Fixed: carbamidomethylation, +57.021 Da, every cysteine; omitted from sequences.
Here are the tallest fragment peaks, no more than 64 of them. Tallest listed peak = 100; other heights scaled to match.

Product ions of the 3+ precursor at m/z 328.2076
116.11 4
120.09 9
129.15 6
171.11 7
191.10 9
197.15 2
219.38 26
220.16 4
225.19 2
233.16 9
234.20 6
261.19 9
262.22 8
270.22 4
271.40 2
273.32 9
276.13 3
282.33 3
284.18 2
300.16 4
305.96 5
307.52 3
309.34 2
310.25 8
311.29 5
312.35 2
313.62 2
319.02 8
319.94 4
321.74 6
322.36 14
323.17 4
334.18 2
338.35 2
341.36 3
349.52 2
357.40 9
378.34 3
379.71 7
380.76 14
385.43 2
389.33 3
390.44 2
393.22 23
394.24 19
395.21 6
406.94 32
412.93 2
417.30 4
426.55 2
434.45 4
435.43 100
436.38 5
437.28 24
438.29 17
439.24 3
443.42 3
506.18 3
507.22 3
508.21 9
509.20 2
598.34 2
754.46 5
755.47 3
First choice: LGVFKPPKP (0.99)
Mods: none; Elemental formula: C49H79N11O10; Error: -0.2 ppm; Explained intensity: 36%; Cleavages seen: 7 of 8; Order not fixed by the main ion series: P7-K8
Matched peaks:
116.11 4 y1+
120.09 9 F immonium
129.15 6 n/a
171.11 7 n/a
191.10 9 n/a
197.15 2 n/a
219.38 26 n/a
220.16 4 n/a
225.19 2 n/a
233.16 9 n/a
234.20 6 n/a
261.19 9 n/a
262.22 8 n/a
270.22 4 b3+
271.40 2 n/a
273.32 9 b5++
276.13 3 n/a
282.33 3 n/a
284.18 2 n/a
300.16 4 n/a
305.96 5 n/a
307.52 3 n/a
309.34 2 n/a
310.25 8 n/a
311.29 5 n/a
312.35 2 n/a
313.62 2 n/a
319.02 8 n/a
319.94 4 n/a
321.74 6 b6++
322.36 14 n/a
323.17 4 n/a
334.18 2 n/a
338.35 2 n/a
341.36 3 y3+
349.52 2 n/a
357.40 9 y6++
378.34 3 n/a
379.71 7 n/a
380.76 14 n/a
385.43 2 n/a
389.33 3 n/a
390.44 2 n/a
393.22 23 n/a
394.24 19 n/a
395.21 6 n/a
406.94 32 y7++
412.93 2 n/a
417.30 4 b4+
426.55 2 n/a
434.45 4 b8++
435.43 100 y8++
436.38 5 n/a
437.28 24 n/a
438.29 17 n/a
439.24 3 n/a
443.42 3 n/a
506.18 3 n/a
507.22 3 n/a
508.21 9 n/a
509.20 2 n/a
598.34 2 n/a
754.46 5 n/a
755.47 3 n/a

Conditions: Species sampled: Magallana gigas. Experimental condition: material: gill mitochondria; extract: phosphoprotein-enriched mitochondrial proteins. The digest was prepared with trypsin. Fragment masses are of low resolution, good to about 0.5 m/z.